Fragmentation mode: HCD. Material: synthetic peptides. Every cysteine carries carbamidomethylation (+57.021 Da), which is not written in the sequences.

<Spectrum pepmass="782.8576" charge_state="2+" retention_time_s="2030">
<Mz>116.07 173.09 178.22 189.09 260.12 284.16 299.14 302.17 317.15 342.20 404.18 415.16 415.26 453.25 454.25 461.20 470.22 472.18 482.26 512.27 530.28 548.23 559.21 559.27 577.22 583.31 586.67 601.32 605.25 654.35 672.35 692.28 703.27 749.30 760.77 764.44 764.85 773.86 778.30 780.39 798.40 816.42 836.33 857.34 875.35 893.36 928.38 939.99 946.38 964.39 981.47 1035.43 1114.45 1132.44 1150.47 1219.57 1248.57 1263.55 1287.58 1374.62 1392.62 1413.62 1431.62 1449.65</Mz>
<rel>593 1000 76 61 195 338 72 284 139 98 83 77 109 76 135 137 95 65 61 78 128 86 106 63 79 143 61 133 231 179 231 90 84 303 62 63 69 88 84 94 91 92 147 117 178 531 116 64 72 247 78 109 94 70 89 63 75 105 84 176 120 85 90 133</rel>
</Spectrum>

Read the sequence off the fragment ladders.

Precursor record: m/z 782.8576 | charge 2+ | neutral mass 1563.701 Da.

y ladder, read from the C-terminal end, beginning with water plus a proton (19.018):
y1 116.07: +97.05 = P
y2 173.09: +57.02 = G
y3 260.12: +87.03 = S
y4 317.15: +57.03 = G
y5 404.18: +87.03 = S
y6 461.20: +57.02 = G
y7 548.23: +87.03 = S
y8 605.25: +57.02 = G
y9 692.28: +87.03 = S
y10 749.30: +57.02 = G
y11 836.33: +87.03 = S
y12 893.36: +57.03 = G
y13 964.39: +71.03 = A
y14 1035.43: +71.04 = A
y15 1150.47: +115.04 = D
y16 1263.55: +113.08 = L/I
MH+ - last y ion: 301.16 = a stretch of undetermined residues

b-ion series, N-terminus onward, starting at 1.007 (a proton):
b2 189.09: +188.08 = a gap that fits S + T (order open)
b3 302.17: +113.08 = L/I
b4 415.26: +113.09 = L/I
b5 530.28: +115.02 = D
b6 601.32: +71.04 = A
b7 672.35: +71.03 = A
b9 816.42: +144.07 = a gap that fits G + S (order open)
b 1248.57: +432.15 = a stretch of undetermined residues
b 1392.62: +144.05 = a gap that fits G + S (order open)
b 1449.65: +57.03 = G
Last b ion to MH+ minus water: 97.05 = P

So far the sequence reads <188.08>LLDAAGSGSGSGSGSGP, with masses in place of the unread parts. Read L as L or I.

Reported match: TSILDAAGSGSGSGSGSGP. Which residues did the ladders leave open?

188.08: TS, 188.080 by calculation
Whole peptide: calculated 1563.701 Da, measured 1563.701.

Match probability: 0.99
Ion assignments: 116.07 = y1 | 173.09 = y2 | 189.09 = b2 | 260.12 = y3 | 284.16 = b3-H2O | 299.14 = y4-H2O | 302.17 = b3 | 317.15 = y4 | 342.20 = ILD internal | 404.18 = y5 | 415.26 = b4 | 461.20 = y6 | 512.27 = b5-H2O | 530.28 = b5 | 548.23 = y7 | 583.31 = b6-H2O | 601.32 = b6 | 605.25 = y8 | 654.35 = b7-H2O | 672.35 = b7 | 692.28 = y9 | 749.30 = y10 | 773.86 = precursor-H2O 2+ | 798.40 = b9-H2O | 816.42 = b9 | 836.33 = y11 | 875.35 = y12-H2O | 893.36 = y12 | 946.38 = y13-H2O | 964.39 = y13 | 1035.43 = y14 | 1132.44 = y15-H2O | 1150.47 = y15 | 1248.57 = b15 | 1263.55 = y16 | 1287.58 = b16-H2O | 1374.62 = b17-H2O | 1392.62 = b17 | 1431.62 = b18-H2O | 1449.65 = b18